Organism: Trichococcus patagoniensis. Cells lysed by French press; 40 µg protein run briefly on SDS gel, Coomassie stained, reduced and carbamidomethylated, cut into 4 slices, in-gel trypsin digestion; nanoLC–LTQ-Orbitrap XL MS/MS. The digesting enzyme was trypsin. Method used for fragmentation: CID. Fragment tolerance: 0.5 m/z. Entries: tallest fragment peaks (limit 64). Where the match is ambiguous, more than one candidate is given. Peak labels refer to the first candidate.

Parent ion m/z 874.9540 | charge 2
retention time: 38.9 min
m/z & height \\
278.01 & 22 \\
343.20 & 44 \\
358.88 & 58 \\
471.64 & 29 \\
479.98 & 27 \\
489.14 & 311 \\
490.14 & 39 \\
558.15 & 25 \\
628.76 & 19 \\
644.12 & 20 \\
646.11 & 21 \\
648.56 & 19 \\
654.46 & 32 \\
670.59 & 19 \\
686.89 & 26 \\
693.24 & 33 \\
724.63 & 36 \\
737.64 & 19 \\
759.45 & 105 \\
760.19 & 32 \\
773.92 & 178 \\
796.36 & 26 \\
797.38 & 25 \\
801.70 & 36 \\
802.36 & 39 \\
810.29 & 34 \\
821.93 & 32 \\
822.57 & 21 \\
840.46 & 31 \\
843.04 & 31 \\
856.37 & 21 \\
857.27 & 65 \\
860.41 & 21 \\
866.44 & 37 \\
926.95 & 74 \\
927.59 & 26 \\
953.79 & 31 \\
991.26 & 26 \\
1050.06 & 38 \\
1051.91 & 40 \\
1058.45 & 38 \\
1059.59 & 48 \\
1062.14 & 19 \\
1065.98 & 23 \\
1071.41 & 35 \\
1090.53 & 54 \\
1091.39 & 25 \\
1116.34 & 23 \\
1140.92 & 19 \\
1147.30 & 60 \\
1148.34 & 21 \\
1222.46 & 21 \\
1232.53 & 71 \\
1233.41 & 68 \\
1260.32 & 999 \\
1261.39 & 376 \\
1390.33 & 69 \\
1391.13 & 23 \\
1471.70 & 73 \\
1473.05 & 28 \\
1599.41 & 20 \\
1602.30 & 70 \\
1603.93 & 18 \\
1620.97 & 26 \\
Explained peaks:
y2	278.01
y4	489.14
y14++	773.92
b3	358.88
b8	796.36
b11	1147.30
b12	1260.32
b14	1471.70
y4 isotope	490.14
b11 isotope	1148.34
b12 isotope	1261.39
Ranking:
* SDRPGGLLMYGIPNMK (99%)
Modified residues: none
Elemental formula: C76H125N21O22S2
Calculated mass: 1747.8749 Da
Intensity explained: 54%
Source protein: Glutamate synthase (NADH) small subunit (C8U37_10540, A0A2T5IMU9)
Position in protein: 183-198
Species: Trichococcus patagoniensis
Observed mass: 1747.893 Da